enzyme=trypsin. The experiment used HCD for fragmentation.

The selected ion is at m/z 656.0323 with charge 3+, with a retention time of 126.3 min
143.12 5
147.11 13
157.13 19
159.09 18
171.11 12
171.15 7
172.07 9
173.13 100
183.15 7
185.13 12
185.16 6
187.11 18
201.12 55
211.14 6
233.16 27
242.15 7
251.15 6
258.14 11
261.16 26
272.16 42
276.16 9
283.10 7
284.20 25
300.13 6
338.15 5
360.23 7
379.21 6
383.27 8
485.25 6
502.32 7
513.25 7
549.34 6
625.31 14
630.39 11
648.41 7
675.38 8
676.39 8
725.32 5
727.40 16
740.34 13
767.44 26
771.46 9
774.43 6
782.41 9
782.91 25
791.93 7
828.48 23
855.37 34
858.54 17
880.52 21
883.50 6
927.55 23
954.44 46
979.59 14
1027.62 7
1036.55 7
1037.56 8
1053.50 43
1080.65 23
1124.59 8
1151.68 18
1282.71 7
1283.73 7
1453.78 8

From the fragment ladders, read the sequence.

From precursor m/z 656.0323 and charge 3+, the neutral mass comes to 1965.075 Da.

Starting from water plus a proton (19.018), the y series reads from the C-terminus:
y1 147.11: +128.09 = K
y2 276.16: +129.05 = E
y4 502.32: +226.16 = perhaps L/I + L/I
y5 630.39: +128.07 = Q
y6 767.44: +137.05 = H
y7 880.52: +113.08 = L/I
y8 979.59: +99.07 = V
y9 1080.65: +101.06 = T
y10 1151.68: +71.03 = A
y11 1282.71: +131.03 = M
y13 1453.78: +171.07 = tentatively G + N, order unknown
Last y -> MH+ (whole peptide): 512.30 = unidentified residues

In the b series, reading runs from the N-terminus and begins at a proton (1.007):
b2 201.12: +200.11 = tentatively L/I + S, or T + V, order unknown
b3 272.16: +71.04 = A

Across the two ladders, b 272.16 to the complement of y 1453.78: 241.15 = tentatively L/I + Q, order unknown

These singly charged ions give only part of the sequence: [gap 200.11]A[gap 241.15][gap 171.07]MATVLHQ[gap 226.16]EK. L = Leu or Ile.

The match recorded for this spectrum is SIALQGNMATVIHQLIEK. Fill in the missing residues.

SI accounts for the 200.11 gap (calc. 200.116).
LQ accounts for the 241.15 gap (calc. 241.143).
GN accounts for the 171.07 gap (calc. 171.064).
LI accounts for the 226.16 gap (calc. 226.168).
Calculated mass 1965.072 Da; observed 1965.075 Da.

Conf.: 99%
Peak identities: y1 at 147.11, y2 at 276.16, y4 at 502.32, y5 at 630.39, y6 at 767.44, y7 at 880.52, y8 at 979.59, y9 at 1080.65, y10 at 1151.68, y11 at 1282.71, y13 at 1453.78, y13^2 at 727.40, y16^2 at 883.50, b2 at 201.12, b3 at 272.16, y2-H2O at 258.14, y14-H2O^2 at 782.41, y14-NH3^2 at 782.91, a2 at 173.13, int. IA-CO at 157.13, int. GN at 172.07, int. IA at 185.13, int. LQ at 242.15, int. IH at 251.15, int. QGN at 300.13, int. IHQ at 379.21, y11 13C at 1283.73